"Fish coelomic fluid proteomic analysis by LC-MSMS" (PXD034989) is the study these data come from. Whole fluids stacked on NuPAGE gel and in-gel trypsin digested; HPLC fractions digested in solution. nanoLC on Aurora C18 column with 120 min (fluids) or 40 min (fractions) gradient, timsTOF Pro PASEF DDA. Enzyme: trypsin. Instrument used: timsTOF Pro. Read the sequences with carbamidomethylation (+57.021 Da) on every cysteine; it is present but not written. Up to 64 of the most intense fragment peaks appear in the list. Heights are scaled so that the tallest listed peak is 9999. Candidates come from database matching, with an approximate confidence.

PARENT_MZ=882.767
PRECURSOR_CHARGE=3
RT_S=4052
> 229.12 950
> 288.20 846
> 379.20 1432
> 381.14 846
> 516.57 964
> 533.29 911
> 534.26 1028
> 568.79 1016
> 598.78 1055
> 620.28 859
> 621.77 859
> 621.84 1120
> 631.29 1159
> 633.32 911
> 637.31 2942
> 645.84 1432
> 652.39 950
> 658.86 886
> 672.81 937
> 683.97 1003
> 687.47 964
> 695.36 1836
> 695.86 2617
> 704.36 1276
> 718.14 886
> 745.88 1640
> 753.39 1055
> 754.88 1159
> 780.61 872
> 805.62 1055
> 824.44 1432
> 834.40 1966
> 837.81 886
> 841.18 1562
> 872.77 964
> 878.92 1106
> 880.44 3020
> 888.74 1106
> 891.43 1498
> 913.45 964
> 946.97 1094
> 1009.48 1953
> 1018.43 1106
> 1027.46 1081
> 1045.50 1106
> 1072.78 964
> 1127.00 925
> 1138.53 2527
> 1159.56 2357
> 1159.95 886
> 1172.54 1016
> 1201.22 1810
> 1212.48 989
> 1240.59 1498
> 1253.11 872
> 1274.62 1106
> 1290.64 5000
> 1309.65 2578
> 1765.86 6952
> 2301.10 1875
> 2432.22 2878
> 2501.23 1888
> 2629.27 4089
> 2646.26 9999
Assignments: [(379.20, "y(3) +MTK"), (880.44, "y(8)"), (1009.48, "y(9) +E"), (1138.53, "y(10) +E"), (620.28, "y(11)^2 +T"), (1159.56, "y(21)^2"), (568.79, "b(10)^2"), (704.36, "b(13)^2 +ATV"), (754.88, "b(14)^2 +T"), (1027.46, "b(19)^2"), (2301.10, "y(21)-17"), (753.39, "b(7)-18"), (891.43, "b(8)-17"), (1290.64, "b(12)-18"), (695.36, "b(13)-18^2"), (695.86, "b(13)-17^2"), (745.88, "b(14)-18^2"), (2646.26, "p")]
Putative IDs:
1) TNLQNSLHVEATVTEEGTEITMTK (0.90)
Chemical formula: C110H184N30O43S
Calculated monoisotopic mass: 2645.2854 Da
Share of listed intensity explained: 40%
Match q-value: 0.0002
Source protein: LOW QUALITY PROTEIN: alpha-2-macroglobulin-like (LOC113115112, A0A6P6QY62)
Order taken from the database: T1-L3, Q4-E10, A11-V13, G17-E19, I20-T21, M22-K24